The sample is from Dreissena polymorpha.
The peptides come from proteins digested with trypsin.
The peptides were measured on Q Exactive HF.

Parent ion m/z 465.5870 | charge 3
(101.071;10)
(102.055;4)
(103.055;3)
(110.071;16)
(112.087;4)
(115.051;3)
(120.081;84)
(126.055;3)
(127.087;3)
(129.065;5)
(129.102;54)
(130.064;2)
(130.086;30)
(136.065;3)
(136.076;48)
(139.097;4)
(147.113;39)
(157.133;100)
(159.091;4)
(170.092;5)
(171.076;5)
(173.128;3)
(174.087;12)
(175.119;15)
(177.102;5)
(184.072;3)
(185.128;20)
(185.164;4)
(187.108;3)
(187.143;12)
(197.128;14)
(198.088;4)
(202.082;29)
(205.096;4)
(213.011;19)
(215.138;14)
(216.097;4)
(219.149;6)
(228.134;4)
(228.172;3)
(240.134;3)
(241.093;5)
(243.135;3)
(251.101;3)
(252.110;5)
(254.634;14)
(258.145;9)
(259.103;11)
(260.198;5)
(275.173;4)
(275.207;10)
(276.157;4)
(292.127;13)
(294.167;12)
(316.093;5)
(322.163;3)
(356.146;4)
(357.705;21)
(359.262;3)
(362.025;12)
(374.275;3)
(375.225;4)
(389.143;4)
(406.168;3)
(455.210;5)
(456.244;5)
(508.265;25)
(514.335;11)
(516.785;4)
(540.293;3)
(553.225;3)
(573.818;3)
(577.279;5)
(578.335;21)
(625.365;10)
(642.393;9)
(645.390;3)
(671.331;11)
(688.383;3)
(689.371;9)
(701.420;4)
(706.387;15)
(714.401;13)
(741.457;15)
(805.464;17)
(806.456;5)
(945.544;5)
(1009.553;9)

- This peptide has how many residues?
  Its length is 13 residues.

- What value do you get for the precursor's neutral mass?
  In daltons, 1393.739, from (m/z − 1.00728) × 3.

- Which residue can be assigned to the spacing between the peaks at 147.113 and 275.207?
  The separation is 128.094, consistent with lysine (K) at residue mass 128.095.

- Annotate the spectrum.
  157.133 = a2, 120.081 = immonium F, 129.102 = y1-H2O, 147.113 = y1, 130.086 = y1-NH3, 578.335 = y5, 185.128 = b2, 805.464 = y7, 741.457 = y7-CH4SO, 706.387 = y6, 292.127 = int(SGF), 514.335 = y5-CH4SO, 259.103 = int(NSG), 275.207 = y2, 101.071 = immonium Q, 642.393 = y6-CH4SO, 689.371 = b7, 1009.553 = y9, 945.544 = y9-CH4SO, 241.093 = int(NSG-H2O), 406.168 = int(NSGF), 374.275 = y3

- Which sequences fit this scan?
  1) ALNSGFVQGM(+15.99)VKK - 99%

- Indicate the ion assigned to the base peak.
  It is a2 at m/z 157.133: the first 2 residues (AL), charge 1+, minus CO.